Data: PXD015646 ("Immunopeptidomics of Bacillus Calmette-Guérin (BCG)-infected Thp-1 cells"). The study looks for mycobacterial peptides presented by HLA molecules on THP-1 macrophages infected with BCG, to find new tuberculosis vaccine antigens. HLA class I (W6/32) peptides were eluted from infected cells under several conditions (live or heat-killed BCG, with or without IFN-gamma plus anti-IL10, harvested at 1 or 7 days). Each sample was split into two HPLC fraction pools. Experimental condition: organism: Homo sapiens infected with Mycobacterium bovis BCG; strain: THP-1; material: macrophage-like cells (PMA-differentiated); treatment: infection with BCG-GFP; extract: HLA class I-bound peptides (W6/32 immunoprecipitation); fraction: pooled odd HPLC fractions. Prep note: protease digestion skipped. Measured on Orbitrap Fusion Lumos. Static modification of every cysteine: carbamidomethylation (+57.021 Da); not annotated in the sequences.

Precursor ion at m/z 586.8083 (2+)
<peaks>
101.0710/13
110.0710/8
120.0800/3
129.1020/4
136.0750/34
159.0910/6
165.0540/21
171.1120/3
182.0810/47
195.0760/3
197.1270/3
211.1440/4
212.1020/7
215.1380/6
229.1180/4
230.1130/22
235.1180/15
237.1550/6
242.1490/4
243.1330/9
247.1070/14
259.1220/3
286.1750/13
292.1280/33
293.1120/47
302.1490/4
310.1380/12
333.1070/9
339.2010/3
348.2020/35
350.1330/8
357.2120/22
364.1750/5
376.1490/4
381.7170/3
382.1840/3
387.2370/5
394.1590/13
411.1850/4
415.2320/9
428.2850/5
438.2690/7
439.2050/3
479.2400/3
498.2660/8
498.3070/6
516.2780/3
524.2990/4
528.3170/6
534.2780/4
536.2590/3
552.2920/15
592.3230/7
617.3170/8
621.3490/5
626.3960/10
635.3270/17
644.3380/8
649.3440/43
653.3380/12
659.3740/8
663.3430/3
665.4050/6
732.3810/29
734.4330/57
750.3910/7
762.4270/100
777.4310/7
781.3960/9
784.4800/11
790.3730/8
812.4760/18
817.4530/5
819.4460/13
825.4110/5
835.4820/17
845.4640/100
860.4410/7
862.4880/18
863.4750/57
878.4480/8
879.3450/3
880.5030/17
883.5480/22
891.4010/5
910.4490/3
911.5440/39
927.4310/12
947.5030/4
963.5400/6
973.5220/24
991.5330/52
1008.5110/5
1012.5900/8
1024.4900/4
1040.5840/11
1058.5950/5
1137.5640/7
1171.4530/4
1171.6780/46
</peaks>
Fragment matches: {"101.07": "imm. Q", "110.07": "imm. H", "120.08": "imm. F", "136.08": "imm. Y", "171.11": "internal-GL", "182.08": "y1", "197.13": "internal-LT-H2O", "211.14": "b2", "212.10": "internal-TQ-H2O", "215.14": "internal-LT", "230.11": "internal-TQ", "235.12": "internal-PH", "292.13": "y2-H2O", "293.11": "y2-NH3", "302.15": "internal-PFG", "310.14": "y2", "348.20": "b3", "381.72": "b7++", "382.18": "internal-HPF", "394.16": "y3-NH3", "411.19": "y3", "415.23": "internal-PFGL", "439.21": "internal-HPFG", "479.24": "internal-PHPF", "516.28": "internal-PFGLT", "536.26": "internal-PHPFG", "592.32": "b5", "621.35": "a6", "644.34": "internal-PFGLTQ", "649.34": "b6", "734.43": "a7", "762.43": "b7", "825.41": "y7", "835.48": "a8", "845.46": "b8-H2O", "863.48": "b8", "963.54": "a9", "973.52": "b9-H2O", "991.53": "b9"}
Ranking:
1. LPHPFGLTQY (prob. 99%)
Theoretical neutral mass: 1171.6026 Da
Error: -0.5 ppm
Bonds covered: 7 of 9
Measured neutral mass: 1171.602 Da